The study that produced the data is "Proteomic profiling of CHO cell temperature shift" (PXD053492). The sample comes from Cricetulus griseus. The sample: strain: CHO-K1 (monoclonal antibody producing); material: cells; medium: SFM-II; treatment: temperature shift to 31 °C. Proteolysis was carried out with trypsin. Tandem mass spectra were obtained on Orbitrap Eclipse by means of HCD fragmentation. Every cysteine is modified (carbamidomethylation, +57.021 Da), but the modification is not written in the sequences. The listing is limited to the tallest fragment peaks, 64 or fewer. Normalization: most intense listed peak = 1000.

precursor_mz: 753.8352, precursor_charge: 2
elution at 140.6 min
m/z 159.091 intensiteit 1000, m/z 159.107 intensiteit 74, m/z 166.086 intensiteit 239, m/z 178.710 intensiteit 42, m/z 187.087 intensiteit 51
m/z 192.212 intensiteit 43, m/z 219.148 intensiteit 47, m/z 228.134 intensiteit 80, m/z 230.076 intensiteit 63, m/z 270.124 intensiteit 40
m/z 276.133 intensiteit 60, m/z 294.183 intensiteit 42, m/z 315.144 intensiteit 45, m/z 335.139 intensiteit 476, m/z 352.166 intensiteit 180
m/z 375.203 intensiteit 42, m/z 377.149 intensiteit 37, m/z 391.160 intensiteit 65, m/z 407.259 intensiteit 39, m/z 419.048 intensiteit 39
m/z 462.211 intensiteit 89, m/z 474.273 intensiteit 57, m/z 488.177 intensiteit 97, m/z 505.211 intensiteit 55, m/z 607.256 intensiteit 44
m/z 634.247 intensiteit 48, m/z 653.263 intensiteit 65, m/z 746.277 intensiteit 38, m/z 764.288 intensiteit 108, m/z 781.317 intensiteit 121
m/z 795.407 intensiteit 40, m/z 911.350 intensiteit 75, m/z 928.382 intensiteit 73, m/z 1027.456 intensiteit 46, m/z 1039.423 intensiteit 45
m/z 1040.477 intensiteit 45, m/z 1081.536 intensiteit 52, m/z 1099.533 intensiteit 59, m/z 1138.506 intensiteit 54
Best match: FQDNFEFVQWF
Certainty: secure, 99%
PTMs: none | Chemical formula: C75H91N15O19 | Precursor error: -3.8 ppm | Matched intensity: 61% | Bond coverage: 7 of 10 | Observed mass: 1505.656 Da | Specificity: one end was not made by the enzyme | Residues whose order the peaks leave open: F1-Q2, N4-E6
Labelled peaks: imm W = 159.091, y1 = 166.086, int(VQ) = 228.134, int(DN) = 230.076, b2 = 276.133, int(QW) = 315.144, y2 = 352.166, int(FVQ) = 375.203, b3 = 391.160, y3-H2O = 462.211, b4-NH3 = 488.177, b6-NH3 = 764.288, b6 = 781.317, b7-NH3 = 911.350, b7 = 928.382, b8 = 1027.456